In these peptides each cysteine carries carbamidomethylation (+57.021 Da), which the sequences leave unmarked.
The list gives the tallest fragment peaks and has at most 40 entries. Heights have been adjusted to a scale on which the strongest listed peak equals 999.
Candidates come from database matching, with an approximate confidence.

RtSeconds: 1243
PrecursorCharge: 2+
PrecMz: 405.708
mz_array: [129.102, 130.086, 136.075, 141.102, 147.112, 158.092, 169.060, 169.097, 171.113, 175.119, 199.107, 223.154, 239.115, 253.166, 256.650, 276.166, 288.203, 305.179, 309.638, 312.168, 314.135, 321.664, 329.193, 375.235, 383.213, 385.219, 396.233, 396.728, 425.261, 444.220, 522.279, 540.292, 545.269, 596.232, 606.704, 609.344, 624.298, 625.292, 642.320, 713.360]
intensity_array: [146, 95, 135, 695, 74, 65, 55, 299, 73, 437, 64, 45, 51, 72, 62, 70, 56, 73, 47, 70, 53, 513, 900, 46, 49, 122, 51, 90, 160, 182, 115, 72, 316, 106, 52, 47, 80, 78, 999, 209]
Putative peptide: PAPTDGPR
Chance of being right: 99%
Matched intensity: 72%; Protein match: Ceramide synthase 4 (CERS4, Q9HA82); Observed mass: 809.401 Da
Labelled peaks: 141.102 (a2) | 158.092 (y1-NH3) | 169.097 (b2) | 171.113 (internal PT-CO) | 175.119 (y1) | 199.107 (internal PT) | 312.168 (y3-NH3) | 314.135 (internal PTD) | 321.664 (y6(2+)) | 329.193 (y3) | 444.220 (y4) | 545.269 (y5) | 625.292 (y6-NH3) | 642.320 (y6) | 713.360 (y7)

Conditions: Sample: Homo sapiens. Sample conditions: strain: HEK 293 Jump In T-REx; material: cells; genotype: overexpression of strep-HA-tagged SLC15A3; treatment: doxycycline induction; dose: 1 µg/mL doxycycline; time: 24 h induction; medium: high-glucose DMEM with 10% FBS; extract: StrepTactin affinity purification. Enzymatic digestion was performed using trypsin. Acquisition details: instrument Q Exactive, fragmentation HCD.